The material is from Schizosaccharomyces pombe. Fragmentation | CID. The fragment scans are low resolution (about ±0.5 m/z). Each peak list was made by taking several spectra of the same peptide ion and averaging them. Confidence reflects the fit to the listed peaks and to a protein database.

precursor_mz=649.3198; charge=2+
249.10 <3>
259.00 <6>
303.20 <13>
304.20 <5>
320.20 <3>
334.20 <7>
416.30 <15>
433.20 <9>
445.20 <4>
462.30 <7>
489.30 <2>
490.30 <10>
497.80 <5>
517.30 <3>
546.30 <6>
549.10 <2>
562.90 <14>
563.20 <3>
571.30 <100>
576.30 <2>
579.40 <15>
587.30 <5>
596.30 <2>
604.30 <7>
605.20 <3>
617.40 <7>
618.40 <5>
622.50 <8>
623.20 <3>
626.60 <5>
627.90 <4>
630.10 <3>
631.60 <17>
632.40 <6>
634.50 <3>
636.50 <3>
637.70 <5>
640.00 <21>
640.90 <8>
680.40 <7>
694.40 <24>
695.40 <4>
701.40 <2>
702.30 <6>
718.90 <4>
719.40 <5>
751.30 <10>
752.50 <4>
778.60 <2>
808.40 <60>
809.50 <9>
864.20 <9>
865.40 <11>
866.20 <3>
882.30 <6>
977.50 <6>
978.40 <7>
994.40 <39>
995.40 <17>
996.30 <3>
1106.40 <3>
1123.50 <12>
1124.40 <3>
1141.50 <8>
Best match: GVFWNDYLQR, 99%
Elemental formula: C61H84N16O16
Matched intensity: 63%
Protein match: D-arabinono-1,4-lactone oxidase (alo1, Q9HDX8)
Taxon: Schizosaccharomyces pombe
Order taken from the database: G1-V2
Peak assignments: 303.20 y2 | 304.20 b3 | 416.30 y3 | 462.30 a4 | 490.30 b4 | 497.80 y7(2+) | 571.30 y8(2+) | 576.30 a5 | 579.40 y4 | 587.30 b5-17 | 604.30 b5 | 605.20 b5 13C | 694.40 y5 | 695.40 y5 13C | 701.40 b6-18 | 702.30 b6-17 | 719.40 b6 | 808.40 y6 | 809.50 y6 13C | 865.40 b7-17 | 882.30 b7 | 978.40 b8-17 | 994.40 y7 | 1123.50 b9 | 1124.40 b9 13C | 1141.50 y8